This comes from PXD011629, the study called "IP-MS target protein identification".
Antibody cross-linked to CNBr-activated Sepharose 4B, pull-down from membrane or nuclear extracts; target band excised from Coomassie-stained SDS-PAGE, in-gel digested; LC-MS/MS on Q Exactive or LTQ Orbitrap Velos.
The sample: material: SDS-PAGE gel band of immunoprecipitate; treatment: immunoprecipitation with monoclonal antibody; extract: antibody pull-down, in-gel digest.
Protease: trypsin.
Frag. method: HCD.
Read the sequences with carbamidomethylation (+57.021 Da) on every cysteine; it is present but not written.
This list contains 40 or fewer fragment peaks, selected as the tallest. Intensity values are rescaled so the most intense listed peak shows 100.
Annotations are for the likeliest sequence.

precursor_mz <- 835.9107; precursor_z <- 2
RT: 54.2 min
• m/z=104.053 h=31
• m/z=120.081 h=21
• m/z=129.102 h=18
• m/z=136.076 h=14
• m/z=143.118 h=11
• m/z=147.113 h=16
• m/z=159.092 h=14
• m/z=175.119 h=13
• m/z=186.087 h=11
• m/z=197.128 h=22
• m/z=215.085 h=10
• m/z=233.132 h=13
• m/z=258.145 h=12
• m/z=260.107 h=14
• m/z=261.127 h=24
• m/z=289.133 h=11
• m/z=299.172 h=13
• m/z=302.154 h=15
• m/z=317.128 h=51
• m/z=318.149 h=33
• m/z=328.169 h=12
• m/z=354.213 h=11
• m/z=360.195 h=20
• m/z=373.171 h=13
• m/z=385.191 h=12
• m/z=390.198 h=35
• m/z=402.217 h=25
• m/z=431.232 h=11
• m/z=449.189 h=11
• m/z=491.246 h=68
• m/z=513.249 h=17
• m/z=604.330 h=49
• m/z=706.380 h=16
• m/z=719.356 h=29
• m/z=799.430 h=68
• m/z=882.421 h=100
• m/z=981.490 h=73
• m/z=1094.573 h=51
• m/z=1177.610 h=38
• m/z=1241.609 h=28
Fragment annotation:
104.05  imm. M
129.10  y1-18
136.08  imm. Y
147.11  y1
233.13  int(IM[+15.9949]-28)
258.15  y2-18
260.11  b3
261.13  int(IM[+15.9949])
289.13  a4
302.15  int(MGI)
317.13  b4
318.15  int(GIM[+15.9949])
360.20  int(M[+15.9949]LV)
373.17  y3-17
390.20  y3
431.23  int(GIM[+15.9949]L)
449.19  int(MGIM[+15.9949])
491.25  y4
513.25  b6-64
604.33  y5
719.36  y6
882.42  y7
981.49  y8
1094.57  y9
1177.61  y10-64
1241.61  y10
Best candidate: GAMGIM[+15.9949]LVYDITNEK
Confidence in the match: 0.99
Mods: oxidation on M6; Chemical formula: C72H119N17O24S2; Monoisotopic mass: 1669.8055 Da; Precursor error: +0.8 ppm; Cleavages seen: 11 of 14; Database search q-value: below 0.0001; Order not fixed by the main ion series: G1-M3, N13-E14